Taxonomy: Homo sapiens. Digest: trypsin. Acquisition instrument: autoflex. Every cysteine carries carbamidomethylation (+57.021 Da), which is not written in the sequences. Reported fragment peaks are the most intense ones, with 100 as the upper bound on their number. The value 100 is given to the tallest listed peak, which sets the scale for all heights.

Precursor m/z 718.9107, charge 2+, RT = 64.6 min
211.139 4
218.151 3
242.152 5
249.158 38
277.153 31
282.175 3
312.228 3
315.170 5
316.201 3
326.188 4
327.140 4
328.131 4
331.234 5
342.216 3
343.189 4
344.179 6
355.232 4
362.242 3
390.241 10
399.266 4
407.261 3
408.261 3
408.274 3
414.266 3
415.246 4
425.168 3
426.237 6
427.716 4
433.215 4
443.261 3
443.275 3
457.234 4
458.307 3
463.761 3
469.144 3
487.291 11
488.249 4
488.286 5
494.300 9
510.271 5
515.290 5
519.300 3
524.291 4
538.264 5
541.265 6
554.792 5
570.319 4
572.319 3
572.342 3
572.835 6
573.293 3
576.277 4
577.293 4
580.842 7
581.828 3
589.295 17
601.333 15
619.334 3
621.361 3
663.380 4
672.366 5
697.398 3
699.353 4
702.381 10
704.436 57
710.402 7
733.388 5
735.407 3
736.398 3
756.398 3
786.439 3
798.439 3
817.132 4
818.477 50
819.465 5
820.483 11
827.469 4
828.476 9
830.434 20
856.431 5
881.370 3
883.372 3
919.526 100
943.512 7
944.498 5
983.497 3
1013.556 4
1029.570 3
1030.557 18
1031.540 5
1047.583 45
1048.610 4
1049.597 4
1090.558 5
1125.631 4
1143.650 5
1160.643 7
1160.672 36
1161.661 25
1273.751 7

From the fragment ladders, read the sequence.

The uncharged mass of the precursor at m/z 718.9107 (2+) is 1435.807 Da.

Stepping through the y ions from the C-terminus, beginning from water plus a proton (19.018):
y2 218.151: +199.133 = a gap (could be A + K, in either order)
y3 331.234: +113.083 = L/I
y4 494.300: +163.066 = Y
y6 704.436: +210.136 = a gap (could be L/I + P, in either order)
y7 818.477: +114.041 = N
y8 919.526: +101.049 = T
y9 1047.583: +128.057 = Q
y10 1160.672: +113.089 = L/I
y11 1273.751: +113.079 = L/I
The gap from the last y ion to the whole peptide (MH+) is 163.06, which corresponds to Y

The b series goes from the N-terminus, and its starting value is a proton (1.007):
b2 277.153: +276.146 = a gap (could be L/I + Y, in either order)
b3 390.241: +113.088 = L/I
b5 619.334: +229.093 = a gap (could be Q + T, in either order)
b6 733.388: +114.054 = N
b7 830.434: +97.046 = P
b8 943.512: +113.078 = L/I

Putting the steps together: YLLQTNPLYL{199.133}. This is not a full sequence. L = Leu or Ile.

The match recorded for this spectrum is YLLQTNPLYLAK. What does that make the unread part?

- AK: calculated 199.132, observed 199.133
The whole peptide comes to 1435.808 Da, against 1435.807 measured.

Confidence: 99%
Identified fragments: 919.526 y8+ | 704.436 y6+ | 818.477 y7+ | 1047.583 y9+ | 249.158 a2+ | 1160.672 y10+ | 277.153 b2+ | 830.434 b7+ | 1030.557 y9-NH3+ | 601.333 b5-H2O+ | 487.291 internal PLYL | 390.241 b3+ | 494.300 y4+ | 943.512 b8+ | 710.402 p-NH3++ | 580.842 y10++ | 1273.751 y11+ | 426.237 internal TNPL | 515.290 y9-H2O++ | 1143.650 y10-NH3+ | 242.152 internal LQ | 733.388 b6+ | 331.234 y3+ | 355.232 internal LLQ | 524.291 y9++ | 488.249 internal NPLY | 218.151 y2+ | 572.319 y10-NH3++ | 619.334 b5+ | 1029.570 y9-H2O+ | 362.242 a3+